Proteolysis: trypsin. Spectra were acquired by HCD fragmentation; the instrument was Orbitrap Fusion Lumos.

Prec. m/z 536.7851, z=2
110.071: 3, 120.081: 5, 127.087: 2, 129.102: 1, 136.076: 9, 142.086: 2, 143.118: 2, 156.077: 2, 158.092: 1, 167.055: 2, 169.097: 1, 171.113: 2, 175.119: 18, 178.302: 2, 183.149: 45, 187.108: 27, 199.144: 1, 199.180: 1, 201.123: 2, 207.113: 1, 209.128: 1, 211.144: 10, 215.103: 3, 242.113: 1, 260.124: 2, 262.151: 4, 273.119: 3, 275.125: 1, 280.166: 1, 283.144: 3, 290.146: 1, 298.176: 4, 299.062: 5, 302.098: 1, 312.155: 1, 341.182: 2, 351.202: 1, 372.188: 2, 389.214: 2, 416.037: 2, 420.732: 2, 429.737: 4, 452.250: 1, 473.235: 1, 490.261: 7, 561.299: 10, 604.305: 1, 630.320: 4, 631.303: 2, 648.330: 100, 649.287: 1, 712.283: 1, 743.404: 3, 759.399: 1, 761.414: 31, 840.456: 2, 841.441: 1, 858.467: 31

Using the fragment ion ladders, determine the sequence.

With a charge of 2+, the precursor at m/z 536.7851 amounts to 1071.556 Da as a neutral molecule.

y ladder as read from the C-terminus, with water plus a proton (19.018) as the base:
y1 175.119: +156.101 = R
y2 290.146: +115.027 = D
y3 389.214: +99.068 = V
y4 490.261: +101.047 = T
y5 561.299: +71.038 = A
y6 648.330: +87.031 = S
y7 761.414: +113.084 = L/I
y8 858.467: +97.053 = P
Beyond the last y ion, up to the whole peptide (MH+): 214.10 = a mass that would fit D + V

b series | from N-terminus | start H+ (1.007):
b2 215.103: +214.096 = a mass that would fit D + V
b3 312.155: +97.052 = P

These steps get as far as [214.096]PLSATVDR, leaving the gaps open. I and L are not distinguished.

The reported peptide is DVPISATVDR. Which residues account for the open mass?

214.096 = DV (calculated 214.095)
The whole peptide comes to 1071.556 Da, against 1071.556 measured.

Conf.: 99%
Annotated peaks:
158.092 y1-NH3
175.119 y1
183.149 int(PI-CO)
187.108 a2
201.123 int(IS)
211.144 int(PI)
215.103 b2
242.113 int(SAT-H2O)
260.124 int(SAT)
273.119 y2-NH3
280.166 int(PIS-H2O)
290.146 y2
298.176 int(PIS)
312.155 b3
372.188 y3-NH3
389.214 y3
420.732 y8-H2O 2+
429.737 y8 2+
473.235 y4-NH3
490.261 y4
561.299 y5
630.320 y6-H2O
631.303 y6-NH3
648.330 y6
743.404 y7-H2O
761.414 y7
840.456 y8-H2O
841.441 y8-NH3
858.467 y8